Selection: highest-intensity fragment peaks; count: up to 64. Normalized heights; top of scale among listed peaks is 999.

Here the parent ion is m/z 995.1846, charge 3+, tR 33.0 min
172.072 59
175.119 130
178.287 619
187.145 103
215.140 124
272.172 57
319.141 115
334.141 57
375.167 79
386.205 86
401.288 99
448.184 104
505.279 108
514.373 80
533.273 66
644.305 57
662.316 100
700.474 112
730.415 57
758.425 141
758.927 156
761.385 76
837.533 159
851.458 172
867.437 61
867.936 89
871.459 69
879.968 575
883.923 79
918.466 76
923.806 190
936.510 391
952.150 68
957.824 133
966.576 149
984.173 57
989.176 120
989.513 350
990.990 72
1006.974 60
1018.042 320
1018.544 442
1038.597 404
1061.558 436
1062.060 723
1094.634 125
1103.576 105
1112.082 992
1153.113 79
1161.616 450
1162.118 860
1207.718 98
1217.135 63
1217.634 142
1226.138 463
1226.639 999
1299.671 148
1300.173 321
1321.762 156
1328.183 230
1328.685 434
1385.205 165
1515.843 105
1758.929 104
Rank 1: LTNGFEVTSYIGGEGHNLQEHSVILIR
Probability correct: 99%
Molecular formula: C132H207N37O42
Precursor error: +4.0 ppm
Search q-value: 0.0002
From protein: Small ribosomal subunit protein uS12 (rpsL, P0A7S5)
Precursor neutral mass: 2982.532 Da
Order taken from the database: L1-T2, G13-E14, G15-H16, S22-V23
Assignments: y22++ isotope = 1226.639, y20++ = 1112.082, y21++ isotope = 1162.118, y19++ isotope = 1062.060, y16++ = 879.968, y22++ = 1226.138, y21++ = 1161.616, y18++ isotope = 1018.544, y19++ = 1061.558, y24++ isotope = 1328.685, y17++ = 936.510, p-NH3+++ = 989.513, y23++ isotope = 1300.173, y18++ = 1018.042, y24++ = 1328.183, y25+++ = 923.806, y15++ = 851.458, y25++ = 1385.205, y7 = 837.533, y11 = 1321.762, y13++ isotope = 758.927, y8 = 966.576, y23++ = 1299.671, y22-NH3++ = 1217.634, y13++ = 758.425, y1 = 175.119, y9 = 1094.634, b2 = 215.140, p-H2O+++ = 989.176, internal NGF = 319.141, y6 = 700.474, a5 = 505.279, y20-NH3++ = 1103.576, y13 = 1515.843, internal NGFE = 448.184, y16 = 1758.929, a2 = 187.145, b6 = 662.316, y3 = 401.288, y10 = 1207.718, b4 = 386.205, y4 = 514.373, y21-NH3++ = 1153.113, b7 = 761.385, y16-NH3++ = 871.459, b5 = 533.273, y22-H2O++ = 1217.135, internal NG = 172.072, b6-H2O = 644.305, internal GFE = 334.141

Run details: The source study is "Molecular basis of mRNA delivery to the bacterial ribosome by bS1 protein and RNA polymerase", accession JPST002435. Organism of origin: Escherichia coli. Experimental condition: fraction: peptide SEC fraction 6. The enzyme used for digestion was trypsin. The measurements used Orbitrap Fusion Lumos as the mass spectrometer and HCD for fragmentation.